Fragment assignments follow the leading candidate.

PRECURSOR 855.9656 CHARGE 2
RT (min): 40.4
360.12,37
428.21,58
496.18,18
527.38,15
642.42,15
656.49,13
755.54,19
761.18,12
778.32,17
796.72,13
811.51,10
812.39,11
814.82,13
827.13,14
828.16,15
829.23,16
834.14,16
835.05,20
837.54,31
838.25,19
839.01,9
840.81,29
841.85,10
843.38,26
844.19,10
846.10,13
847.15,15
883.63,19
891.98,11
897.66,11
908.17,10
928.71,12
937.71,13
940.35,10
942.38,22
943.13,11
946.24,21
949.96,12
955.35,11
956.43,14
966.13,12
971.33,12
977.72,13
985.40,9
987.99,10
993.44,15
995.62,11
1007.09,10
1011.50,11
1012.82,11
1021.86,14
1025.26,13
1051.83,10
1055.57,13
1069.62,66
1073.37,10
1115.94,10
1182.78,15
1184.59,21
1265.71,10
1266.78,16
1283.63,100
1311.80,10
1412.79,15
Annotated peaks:
428.21 y4
527.38 y5 +V
755.54 y7 +VE
883.63 y8 +Q
1069.62 y10 +GE
1182.78 y11 +I
1311.80 y12 +E
1412.79 y13 +T
642.42 b6
956.43 b9 +GEQ
1055.57 b10 +V
1184.59 b11 +E
1283.63 b12 +V
811.51 b8-NH3
1265.71 b12-H2O
656.49 y6 or y12(2+)
847.15 precursor-H2O(2+)
Match: NALTEIGEQVEVPLAK [confident]
Modified residues: none; Formula: C75H127N19O26; Theoretical neutral mass: 1709.9200 Da; Mass error: -1.9 ppm; Matched intensity: 39%; Cleavages seen: 9 of 15; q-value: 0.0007; Neutral mass: 1709.917 Da

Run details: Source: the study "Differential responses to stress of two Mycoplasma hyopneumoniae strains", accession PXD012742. Species listed for the study: Mesomycoplasma hyopneumoniae J and Mesomycoplasma hyopneumoniae 7448. The sample: strain: 7448; treatment: control (no stress). Protease for the digest: trypsin. Precursors were fragmented using CID; instrument: LTQ Orbitrap Elite. Fragment m/z values are accurate only to about 0.5.